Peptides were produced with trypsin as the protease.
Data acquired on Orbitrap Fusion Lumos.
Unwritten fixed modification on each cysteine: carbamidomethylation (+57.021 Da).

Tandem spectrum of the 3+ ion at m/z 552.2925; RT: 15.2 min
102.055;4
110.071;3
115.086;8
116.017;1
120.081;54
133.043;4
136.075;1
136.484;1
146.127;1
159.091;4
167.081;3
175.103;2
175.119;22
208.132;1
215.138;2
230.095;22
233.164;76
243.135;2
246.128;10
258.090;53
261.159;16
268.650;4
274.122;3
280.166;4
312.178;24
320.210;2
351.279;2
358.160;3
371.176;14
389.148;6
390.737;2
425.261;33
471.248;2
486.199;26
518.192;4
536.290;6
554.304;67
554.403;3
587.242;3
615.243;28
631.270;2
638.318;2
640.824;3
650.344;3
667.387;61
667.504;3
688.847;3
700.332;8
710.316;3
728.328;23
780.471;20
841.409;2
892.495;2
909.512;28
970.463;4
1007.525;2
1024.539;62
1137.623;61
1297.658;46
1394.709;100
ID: IFPCLDELLEIHR
Confidence: 0.99
Alternatives: nothing close
Monoisotopic mass: 1653.8549 Da
Precursor error: +0.5 ppm
Precursor neutral mass: 1653.856 Da
Order taken from the database: I1-F2
Explained peaks: 175.119 y1, 312.178 y2, 425.261 y3, 554.304 y4, 667.387 y5, 780.471 y6, 390.737 y6(2+), 909.512 y7, 1024.539 y8, 1137.623 y9, 1297.658 y10, 1394.709 y11, 261.159 b2, 536.290 y4-18, 268.650 y4-18(2+), 892.495 y7-17, 640.824 y10-17(2+), 688.847 y11-18(2+), 970.463 b8-18, 233.164 a2, 215.138 int(EL-28), 230.095 int(PC-28), 243.135 int(EL), 246.128 int(CL-28), 258.090 int(PC), 274.122 int(CL), 358.160 int(LDE), 371.176 int(PCL), 389.148 int(CLD), 471.248 int(LDEL), 486.199 int(PCLD), 518.192 int(CLDE), 615.243 int(PCLDE), 728.328 int(PCLDEL), 102.055 imm E, 110.071 imm H, 120.081 imm F, 133.043 imm C(cam)